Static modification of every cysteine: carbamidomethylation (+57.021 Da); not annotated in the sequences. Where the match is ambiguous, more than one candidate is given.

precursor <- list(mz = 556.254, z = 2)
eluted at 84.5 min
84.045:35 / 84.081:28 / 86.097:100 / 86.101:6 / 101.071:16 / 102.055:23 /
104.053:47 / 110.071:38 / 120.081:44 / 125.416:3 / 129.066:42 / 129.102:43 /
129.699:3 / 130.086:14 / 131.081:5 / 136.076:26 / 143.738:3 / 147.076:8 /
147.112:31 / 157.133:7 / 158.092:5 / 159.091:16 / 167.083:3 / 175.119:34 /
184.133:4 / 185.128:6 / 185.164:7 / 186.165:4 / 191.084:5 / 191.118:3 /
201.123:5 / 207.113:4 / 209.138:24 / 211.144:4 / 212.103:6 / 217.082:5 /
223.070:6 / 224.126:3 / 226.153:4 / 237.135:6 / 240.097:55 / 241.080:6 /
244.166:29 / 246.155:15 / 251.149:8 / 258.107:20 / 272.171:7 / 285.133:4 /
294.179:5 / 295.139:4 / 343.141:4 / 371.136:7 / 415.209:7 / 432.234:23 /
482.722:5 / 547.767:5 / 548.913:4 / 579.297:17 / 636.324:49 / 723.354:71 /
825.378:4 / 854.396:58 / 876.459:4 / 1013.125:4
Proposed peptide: EQMSGFWAR (99%)
Mods: none
Formula: C49H70N14O14S
Calculated monoisotopic mass: 1110.4917 Da
Intensity explained: 51%
Backbone bonds with an ion: 7 of 8
Stretches of unproven order: E1-Q2
What each peak is: 175.119 -> y_1+, 246.155 -> y_2+, 432.234 -> y_3+, 579.297 -> y_4+, 636.324 -> y_5+, 723.354 -> y_6+, 854.396 -> y_7+, 258.107 -> b_2+, 158.092 -> y_1-NH3+, 415.209 -> y_3-NH3+, 482.722 -> y_8-H2O++, 240.097 -> b_2-H2O+, 241.080 -> b_2-NH3+, 371.136 -> b_3-H2O+, 102.055 -> a_1+, 84.045 -> immonium E-H2O, 101.071 -> immonium Q, 104.053 -> immonium M, 120.081 -> immonium F, 159.091 -> immonium W

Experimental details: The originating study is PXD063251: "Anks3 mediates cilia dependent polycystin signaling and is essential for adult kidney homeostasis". Species sampled: Mus musculus. Sample details: strain: Pkd1 flox/flox; Pax8rtTA; TetOCre; material: primary kidney cell culture; extract: anti-Anks3 immunoprecipitate, 75 kDa gel band. The protease used was trypsin. The peptides were measured on Q Exactive Plus.